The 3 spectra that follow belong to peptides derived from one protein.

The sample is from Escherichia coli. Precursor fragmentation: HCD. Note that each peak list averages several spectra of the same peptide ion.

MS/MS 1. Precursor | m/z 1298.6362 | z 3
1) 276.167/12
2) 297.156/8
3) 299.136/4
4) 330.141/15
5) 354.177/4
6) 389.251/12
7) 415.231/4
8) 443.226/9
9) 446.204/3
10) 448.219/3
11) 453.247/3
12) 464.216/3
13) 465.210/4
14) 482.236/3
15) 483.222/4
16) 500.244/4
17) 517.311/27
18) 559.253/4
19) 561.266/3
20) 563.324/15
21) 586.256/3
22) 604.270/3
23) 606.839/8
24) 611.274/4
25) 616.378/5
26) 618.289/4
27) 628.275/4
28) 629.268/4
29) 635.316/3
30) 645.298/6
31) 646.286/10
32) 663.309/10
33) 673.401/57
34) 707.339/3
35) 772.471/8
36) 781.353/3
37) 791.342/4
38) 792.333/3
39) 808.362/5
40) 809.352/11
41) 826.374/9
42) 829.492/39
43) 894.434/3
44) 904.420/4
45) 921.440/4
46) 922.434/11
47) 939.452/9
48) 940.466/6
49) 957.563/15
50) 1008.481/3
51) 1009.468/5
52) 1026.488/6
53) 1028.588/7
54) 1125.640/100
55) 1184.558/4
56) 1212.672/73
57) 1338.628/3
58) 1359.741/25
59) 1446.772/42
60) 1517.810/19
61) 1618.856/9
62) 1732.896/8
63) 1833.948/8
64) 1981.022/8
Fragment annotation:
* 1125.640 = y11
* 1212.672 = y12
* 673.401 = y6
* 1446.772 = y14
* 829.492 = y8
* 517.311 = y4
* 1359.741 = y13
* 1517.810 = y15
* 330.141 = b3
* 563.324 = y11++
* 389.251 = y3
* 276.167 = y2
* 922.434 = b8-NH3
* 809.352 = b7-NH3
* 663.309 = b6
* 646.286 = b6-NH3
* 939.452 = b8
* 443.226 = b4
* 826.374 = b7
* 1618.856 = y16
* 1981.022 = y19
* 772.471 = y7
* 1833.948 = y18
* 297.156 = PAQ internal
* 1732.896 = y17
* 606.839 = y12++
* 1028.588 = y10
* 1026.488 = b9
* 940.466 = b8 iso1
* 645.298 = b6-H2O
* 616.378 = y5
* 1009.468 = b9-NH3
* 808.362 = b7-H2O
* 415.231 = a4
* 500.244 = b5
* 921.440 = b8-H2O
* 354.177 = PAQG internal
* 1184.558 = b11
* 483.222 = b5-NH3
* 482.236 = b5-H2O
* 1008.481 = b9-H2O
* 1338.628 = b13-H2O
* 464.216 = FTNT internal
* 635.316 = a6
* 448.219 = NLGY internal
* 453.247 = PAQGV internal
Hits:
1. SQNLGYYLSGTTADAGNSIFTNTASFSPAQGVGVQLTR	0.99

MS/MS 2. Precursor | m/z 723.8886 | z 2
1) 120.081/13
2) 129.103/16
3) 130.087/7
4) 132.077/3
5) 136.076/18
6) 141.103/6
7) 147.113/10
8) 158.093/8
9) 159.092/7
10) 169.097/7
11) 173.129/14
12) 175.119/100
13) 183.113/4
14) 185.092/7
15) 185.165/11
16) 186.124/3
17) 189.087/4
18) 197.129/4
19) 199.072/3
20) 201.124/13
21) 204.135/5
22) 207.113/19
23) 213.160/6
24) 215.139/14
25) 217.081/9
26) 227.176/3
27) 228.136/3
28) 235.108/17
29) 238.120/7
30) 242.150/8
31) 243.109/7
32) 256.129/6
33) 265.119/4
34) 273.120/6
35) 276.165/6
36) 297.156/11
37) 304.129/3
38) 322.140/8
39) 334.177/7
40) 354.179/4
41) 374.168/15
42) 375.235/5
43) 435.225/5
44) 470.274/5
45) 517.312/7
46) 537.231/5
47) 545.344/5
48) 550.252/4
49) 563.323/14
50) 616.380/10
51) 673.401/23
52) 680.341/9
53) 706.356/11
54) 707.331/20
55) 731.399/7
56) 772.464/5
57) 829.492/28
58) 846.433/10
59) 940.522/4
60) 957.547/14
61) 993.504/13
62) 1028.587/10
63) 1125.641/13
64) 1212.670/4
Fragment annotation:
* 175.119 = y1
* 829.492 = y8
* 673.401 = y6
* 207.113 = a2
* 235.108 = b2
* 957.547 = y9
* 215.139 = LT internal
* 563.323 = y11++
* 1125.641 = y11
* 120.081 = immonium F
* 297.156 = PAQ internal
* 1028.587 = y10
* 616.380 = y5
* 242.150 = QL internal
* 158.093 = y1-NH3
* 322.140 = b3
* 517.312 = y4
* 169.097 = PA internal
* 185.092 = SP internal
* 238.120 = SPA-H2O internal
* 276.165 = y2
* 141.103 = PA-CO internal
* 256.129 = SPA internal
* 772.464 = y7
* 470.274 = y9-H2O++
* 197.129 = LT-H2O internal
* 354.179 = PAQG internal
* 940.522 = y9-NH3
* 1212.670 = y12
* 304.129 = b3-H2O
* 228.136 = VQ internal
Hits:
1. SFSPAQGVGVQLTR	0.99

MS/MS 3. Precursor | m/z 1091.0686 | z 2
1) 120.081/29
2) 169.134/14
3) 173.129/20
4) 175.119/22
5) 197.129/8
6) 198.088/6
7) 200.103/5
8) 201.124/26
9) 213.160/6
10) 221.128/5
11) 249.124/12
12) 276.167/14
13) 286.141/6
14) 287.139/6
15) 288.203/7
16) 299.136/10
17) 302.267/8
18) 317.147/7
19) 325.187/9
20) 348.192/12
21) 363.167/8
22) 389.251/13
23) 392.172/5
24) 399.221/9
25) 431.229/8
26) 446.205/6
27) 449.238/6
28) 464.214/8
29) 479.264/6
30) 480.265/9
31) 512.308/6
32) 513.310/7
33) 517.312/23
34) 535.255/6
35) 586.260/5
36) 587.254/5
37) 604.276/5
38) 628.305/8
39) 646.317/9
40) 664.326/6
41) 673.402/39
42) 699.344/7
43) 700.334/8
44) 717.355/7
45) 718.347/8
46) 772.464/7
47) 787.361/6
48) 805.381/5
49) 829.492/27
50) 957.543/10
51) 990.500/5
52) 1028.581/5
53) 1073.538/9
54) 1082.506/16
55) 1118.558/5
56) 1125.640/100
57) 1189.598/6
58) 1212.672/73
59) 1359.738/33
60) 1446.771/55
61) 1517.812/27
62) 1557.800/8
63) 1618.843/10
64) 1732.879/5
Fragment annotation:
* 1125.640 = y11
* 1212.672 = y12
* 1446.771 = y14
* 673.402 = y6
* 1359.738 = y13
* 120.081 = immonium F
* 1517.812 = y15
* 829.492 = y8
* 201.124 = b2
* 517.312 = y4
* 175.119 = y1
* 173.129 = a2
* 276.167 = y2
* 389.251 = y3
* 348.192 = b3
* 249.124 = FT internal
* 957.543 = y9
* 1618.843 = y16
* 299.136 = TNT-H2O internal
* 646.317 = b6-H2O
* 363.167 = FTN internal
* 718.347 = b7-NH3
* 431.229 = b4-H2O
* 464.214 = FTNT internal
* 317.147 = TNT internal
* 772.464 = y7
* 717.355 = b7-H2O
* 664.326 = b6
* 449.238 = b4
* 287.139 = NTA internal
* 1028.581 = y10
* 1732.879 = y17
* 805.381 = b8-NH3
* 221.128 = FT-CO internal
* 200.103 = AQ internal
Hits:
1. SIFTNTASFSPAQGVGVQLTR	0.99

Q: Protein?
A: Type 1 fimbrin D-mannose specific adhesin (fimH, P08191).

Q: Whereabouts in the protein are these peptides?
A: SQNLGYYLSGTTADAGNSIFTNTASFSPAQGVGVQLTR (211-248), SIFTNTASFSPAQGVGVQLTR (228-248), SFSPAQGVGVQLTR (235-248).

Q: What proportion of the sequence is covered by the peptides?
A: Sequence coverage is 13% (38 of 300 residues).